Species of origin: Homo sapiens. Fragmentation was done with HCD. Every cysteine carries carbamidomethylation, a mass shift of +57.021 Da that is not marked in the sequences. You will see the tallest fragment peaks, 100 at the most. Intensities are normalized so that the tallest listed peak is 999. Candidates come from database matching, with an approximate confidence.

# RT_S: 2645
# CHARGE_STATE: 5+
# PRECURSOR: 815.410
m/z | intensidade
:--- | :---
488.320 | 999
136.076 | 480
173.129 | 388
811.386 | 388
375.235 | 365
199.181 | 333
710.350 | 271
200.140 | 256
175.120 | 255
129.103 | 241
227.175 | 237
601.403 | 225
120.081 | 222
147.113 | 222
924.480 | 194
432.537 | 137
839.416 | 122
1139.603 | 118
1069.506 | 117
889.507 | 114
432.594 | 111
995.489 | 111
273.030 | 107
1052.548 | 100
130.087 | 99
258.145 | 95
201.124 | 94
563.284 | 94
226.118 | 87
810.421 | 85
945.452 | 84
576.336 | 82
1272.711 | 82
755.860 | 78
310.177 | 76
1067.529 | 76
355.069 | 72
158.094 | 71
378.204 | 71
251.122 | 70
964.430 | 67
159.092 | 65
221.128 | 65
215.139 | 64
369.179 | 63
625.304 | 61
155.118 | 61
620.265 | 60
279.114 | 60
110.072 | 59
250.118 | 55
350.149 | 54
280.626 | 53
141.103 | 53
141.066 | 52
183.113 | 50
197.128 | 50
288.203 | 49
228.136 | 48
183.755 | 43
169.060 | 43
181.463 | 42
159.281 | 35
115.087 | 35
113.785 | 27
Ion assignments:
175.120: y1 +R
288.203: y2 +I
375.235: y3 +S
488.320: y4 +L
601.403: y5 +I
889.507: y8 +SSN
1139.603: y10 +SY
158.094: y1-NH3
110.072: Imm-H
120.081: Imm-F
136.076: Imm-Y
Peptide call: VVSHTKPRQM[Oxidation]NVYHFKKGTEICNYSYSSNILSIR
Conf.: weak, 60%